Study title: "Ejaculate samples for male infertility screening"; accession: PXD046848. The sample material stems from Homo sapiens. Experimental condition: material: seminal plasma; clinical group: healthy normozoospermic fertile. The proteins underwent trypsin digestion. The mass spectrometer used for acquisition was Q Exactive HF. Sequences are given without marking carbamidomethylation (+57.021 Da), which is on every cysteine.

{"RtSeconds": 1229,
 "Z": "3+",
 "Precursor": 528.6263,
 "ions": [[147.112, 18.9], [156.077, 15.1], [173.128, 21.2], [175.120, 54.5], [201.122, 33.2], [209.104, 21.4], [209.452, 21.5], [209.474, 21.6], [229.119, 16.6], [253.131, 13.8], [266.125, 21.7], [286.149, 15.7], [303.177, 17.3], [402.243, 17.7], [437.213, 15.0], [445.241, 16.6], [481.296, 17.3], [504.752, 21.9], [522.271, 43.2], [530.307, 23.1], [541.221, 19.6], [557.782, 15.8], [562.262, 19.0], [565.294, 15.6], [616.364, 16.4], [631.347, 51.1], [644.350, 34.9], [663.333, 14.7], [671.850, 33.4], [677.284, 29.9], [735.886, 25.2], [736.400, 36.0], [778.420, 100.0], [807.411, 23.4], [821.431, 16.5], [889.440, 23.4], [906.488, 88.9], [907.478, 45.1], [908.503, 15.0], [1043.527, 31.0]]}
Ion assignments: 175.120 y(1) | 201.122 DL-28 internal | 209.104 AH internal | 229.119 DL internal | 266.125 HQ internal | 286.149 y(2)-17 | 303.177 y(2) | 402.243 y(3) | 437.213 DLAH internal | 522.271 y(8)^2 | 530.307 y(4) | 557.782 y(9)^2 | 631.347 y(5) | 663.333 y(11)-17^2 | 671.850 y(11)^2 | 735.886 y(12)^2 | 778.420 y(6) | 889.440 y(7)-17 | 906.488 y(7) | 1043.527 y(8)
Peptide candidates:
1. IKDLAHQFTQVQR	99%
Modifications: none | Elemental formula: C70H114N22O20 | Error: -0.6 ppm | Share of listed intensity explained: 60% | Bonds covered: 11 of 12 | From protein: ADP-ribosyl cyclase/cyclic ADP-ribose hydrolase 1 (CD38, P28907) | Residues: 128-140 | Measured neutral mass: 1582.857 Da